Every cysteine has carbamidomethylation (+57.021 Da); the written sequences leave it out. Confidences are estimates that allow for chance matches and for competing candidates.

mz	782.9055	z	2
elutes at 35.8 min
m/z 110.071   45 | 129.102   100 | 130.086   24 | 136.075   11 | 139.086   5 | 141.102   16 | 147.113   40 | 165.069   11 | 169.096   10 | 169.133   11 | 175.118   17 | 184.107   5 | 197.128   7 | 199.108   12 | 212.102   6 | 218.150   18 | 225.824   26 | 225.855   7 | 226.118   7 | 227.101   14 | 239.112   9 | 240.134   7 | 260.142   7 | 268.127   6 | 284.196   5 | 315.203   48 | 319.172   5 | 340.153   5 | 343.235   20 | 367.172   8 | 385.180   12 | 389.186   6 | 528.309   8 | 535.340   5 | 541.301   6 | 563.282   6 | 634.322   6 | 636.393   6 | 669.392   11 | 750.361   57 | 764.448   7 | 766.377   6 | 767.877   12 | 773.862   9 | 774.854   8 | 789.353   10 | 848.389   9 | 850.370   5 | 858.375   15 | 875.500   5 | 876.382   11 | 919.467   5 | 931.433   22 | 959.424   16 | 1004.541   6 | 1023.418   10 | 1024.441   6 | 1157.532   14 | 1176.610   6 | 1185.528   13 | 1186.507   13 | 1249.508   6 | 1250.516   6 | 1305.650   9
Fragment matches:
y(1)+ +K: 147.113
y(3)+ +PV: 343.235
y(5)+ +GQ: 528.309
y(8)+ +AYL: 875.500
y(9)+ +E: 1004.541
y(11)+ +TA: 1176.610
y(12)+ +E: 1305.650
b(2)+ +MK: 260.142
b(3)+ +E: 389.186
y(1)-H2O+: 129.102
y(1)-NH3+: 130.086
imm. Y: 136.075
Assignment: MKETAEAYLGQPVK (very strong)
Modified residues: none | Precursor mass error: -0.1 ppm | Matched intensity: 28% | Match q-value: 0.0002 | Observed mass: 1563.796 Da

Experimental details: Sample species: Homo sapiens. Enzyme used for proteolysis: trypsin. The fragmentation method was HCD, and the measurements were made on Q Exactive.